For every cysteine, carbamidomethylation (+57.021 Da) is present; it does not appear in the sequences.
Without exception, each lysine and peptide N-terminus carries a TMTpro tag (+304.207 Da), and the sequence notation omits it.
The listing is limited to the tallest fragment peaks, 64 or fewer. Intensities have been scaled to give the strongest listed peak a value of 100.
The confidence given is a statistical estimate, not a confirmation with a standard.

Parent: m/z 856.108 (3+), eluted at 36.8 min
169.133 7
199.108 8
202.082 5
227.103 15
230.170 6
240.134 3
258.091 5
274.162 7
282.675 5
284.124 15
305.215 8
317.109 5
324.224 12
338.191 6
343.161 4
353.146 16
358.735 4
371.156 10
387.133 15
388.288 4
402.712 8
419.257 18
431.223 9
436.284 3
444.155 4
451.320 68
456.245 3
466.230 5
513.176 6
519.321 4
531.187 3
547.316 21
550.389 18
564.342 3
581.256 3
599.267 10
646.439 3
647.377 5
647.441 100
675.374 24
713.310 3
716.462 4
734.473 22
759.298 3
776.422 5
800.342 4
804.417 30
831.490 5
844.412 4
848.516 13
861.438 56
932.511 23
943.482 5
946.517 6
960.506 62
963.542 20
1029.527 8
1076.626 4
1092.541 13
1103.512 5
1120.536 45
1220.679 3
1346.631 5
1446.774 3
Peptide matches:
1) NQQEGVCPEGSIDNSPVK	99%
Modified residues: only the fixed ones
Molecular formula: C95[13C]14H178N26[15N]4O38S
Calculated monoisotopic mass: 2565.2990 Da
Backbone bonds with an ion: 15 of 17
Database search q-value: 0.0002
Taxon: Mus musculus
Observed mass: 2565.302 Da
Interpreted peaks: 451.32 y1 | 550.39 y2 | 647.44 y3 | 324.22 y3(2+) | 734.47 y4 | 848.52 y5 | 963.54 y6 | 1076.63 y7 | 1220.68 y9 | 1446.77 y11 | 419.26 b1 | 547.32 b2 | 675.37 b3 | 804.42 b4 | 861.44 b5 | 960.51 b6 | 1120.54 b7 | 1346.63 b9 | 716.46 y4-18 | 358.74 y4-18(2+) | 831.49 y5-17 | 946.52 y6-17 | 844.41 b5-17 | 943.48 b6-17 | 1103.51 b7-17 | 519.32 a2 | 647.38 a3 | 776.42 a4 | 932.51 a6 | 1092.54 a7 | 199.11 PE-28 internal | 202.08 NS internal | 227.10 PE internal | 258.09 CP internal | 284.12 PEG internal | 317.11 DNS internal | 343.16 IDN internal | 371.16 PEGS internal | 387.13 CPE internal | 444.16 CPEG internal | 599.27 PEGSID internal | 305.22 intact tag

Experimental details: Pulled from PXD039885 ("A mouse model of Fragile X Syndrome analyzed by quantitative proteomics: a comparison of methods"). The sample originates from Mus musculus. Sample details: material: cerebellum; tmt mix: wild type and Fmr1 knockout. Digestion enzyme: trypsin. How were the spectra acquired? On Orbitrap Eclipse, using HCD.